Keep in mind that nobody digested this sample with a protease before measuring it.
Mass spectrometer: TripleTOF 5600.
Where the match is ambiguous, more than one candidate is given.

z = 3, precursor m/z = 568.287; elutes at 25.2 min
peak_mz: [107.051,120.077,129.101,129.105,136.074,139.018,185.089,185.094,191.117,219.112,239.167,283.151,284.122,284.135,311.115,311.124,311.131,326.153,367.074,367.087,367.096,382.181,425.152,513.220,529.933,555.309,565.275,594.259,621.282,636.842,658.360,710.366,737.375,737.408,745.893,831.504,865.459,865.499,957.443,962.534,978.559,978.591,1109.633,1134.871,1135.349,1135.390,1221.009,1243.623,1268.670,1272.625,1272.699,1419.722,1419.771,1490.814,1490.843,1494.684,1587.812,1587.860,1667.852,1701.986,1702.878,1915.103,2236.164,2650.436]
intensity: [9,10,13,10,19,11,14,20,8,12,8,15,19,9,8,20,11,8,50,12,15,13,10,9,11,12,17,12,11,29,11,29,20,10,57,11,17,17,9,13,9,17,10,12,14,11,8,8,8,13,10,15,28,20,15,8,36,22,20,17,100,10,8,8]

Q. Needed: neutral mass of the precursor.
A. That works out to 1701.839 Da: (m/z − 1.00728) × 3.

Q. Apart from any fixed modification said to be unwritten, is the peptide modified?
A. None to report.

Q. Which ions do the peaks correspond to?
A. 311.124: y2 +YE | 737.375: y6 | 978.559: y8 +LK | 555.309: y9++ +M | 636.842: y10++ +Y | 1419.722: y11 +F | 710.366: y11++ | 745.893: y12++ +A | 1587.812: y13 +P | 284.122: b3 +DPA | 594.259: b5 +FY | 185.094: a2 | 136.074: Y immonium

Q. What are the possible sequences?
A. {"DPAFYMLKGKLQYE": 0.99}

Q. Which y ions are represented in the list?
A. y2, y6, y8, y9, y10, y11, y12 and y13.

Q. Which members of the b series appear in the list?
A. b3 and b5.